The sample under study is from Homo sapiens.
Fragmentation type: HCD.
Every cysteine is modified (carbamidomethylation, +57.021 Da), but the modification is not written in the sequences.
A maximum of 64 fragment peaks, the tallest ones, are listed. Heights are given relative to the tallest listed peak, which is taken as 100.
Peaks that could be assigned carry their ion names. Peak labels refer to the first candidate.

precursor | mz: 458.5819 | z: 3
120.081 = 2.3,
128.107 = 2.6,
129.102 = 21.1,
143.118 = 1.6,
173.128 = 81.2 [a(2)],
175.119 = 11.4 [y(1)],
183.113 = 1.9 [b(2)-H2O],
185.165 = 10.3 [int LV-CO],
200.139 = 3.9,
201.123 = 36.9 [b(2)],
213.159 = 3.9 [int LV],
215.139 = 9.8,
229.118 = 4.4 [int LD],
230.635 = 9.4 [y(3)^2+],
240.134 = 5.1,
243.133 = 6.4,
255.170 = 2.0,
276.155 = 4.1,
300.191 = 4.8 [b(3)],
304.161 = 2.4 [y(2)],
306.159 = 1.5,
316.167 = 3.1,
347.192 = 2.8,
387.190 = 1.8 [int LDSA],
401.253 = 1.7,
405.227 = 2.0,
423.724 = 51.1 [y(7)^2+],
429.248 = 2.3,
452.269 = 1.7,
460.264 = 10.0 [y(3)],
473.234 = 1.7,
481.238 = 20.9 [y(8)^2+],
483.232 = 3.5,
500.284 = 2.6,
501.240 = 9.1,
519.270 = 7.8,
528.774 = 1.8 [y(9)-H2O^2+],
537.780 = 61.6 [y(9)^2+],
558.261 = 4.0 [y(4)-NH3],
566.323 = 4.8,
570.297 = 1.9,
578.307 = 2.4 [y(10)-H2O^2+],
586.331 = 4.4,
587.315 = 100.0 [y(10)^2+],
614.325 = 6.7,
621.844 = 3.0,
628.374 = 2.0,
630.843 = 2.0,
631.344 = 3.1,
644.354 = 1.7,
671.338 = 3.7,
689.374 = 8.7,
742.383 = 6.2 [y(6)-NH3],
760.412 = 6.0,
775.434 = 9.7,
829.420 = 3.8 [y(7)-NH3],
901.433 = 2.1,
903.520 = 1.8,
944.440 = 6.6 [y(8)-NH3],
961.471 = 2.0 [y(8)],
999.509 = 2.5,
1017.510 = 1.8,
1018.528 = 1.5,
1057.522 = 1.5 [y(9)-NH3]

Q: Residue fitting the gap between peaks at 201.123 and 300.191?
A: A difference of 99.068 is observed; it matches valine (V), residue mass 99.068.

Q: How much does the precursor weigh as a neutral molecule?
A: (m/z − 1.00728) × 3 = 1372.724 Da.

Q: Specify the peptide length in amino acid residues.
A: 12 residues long.

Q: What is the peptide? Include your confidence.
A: SLVLDSALDRER
ID confidence: 90%

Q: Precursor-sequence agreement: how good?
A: By calculation the m/z is 458.5843, which means an error of -5.2 ppm.

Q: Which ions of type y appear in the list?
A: y1, y2, y3, y7, y8, y9 and y10.

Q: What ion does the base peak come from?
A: What appears at m/z 587.315 is y(10)^2+, namely the last 10 residues (VLDSALDRER), charge 2+.

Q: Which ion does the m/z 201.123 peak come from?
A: At m/z 201.123 the ion is b(2), which denotes the first 2 residues (SL), charge 1+.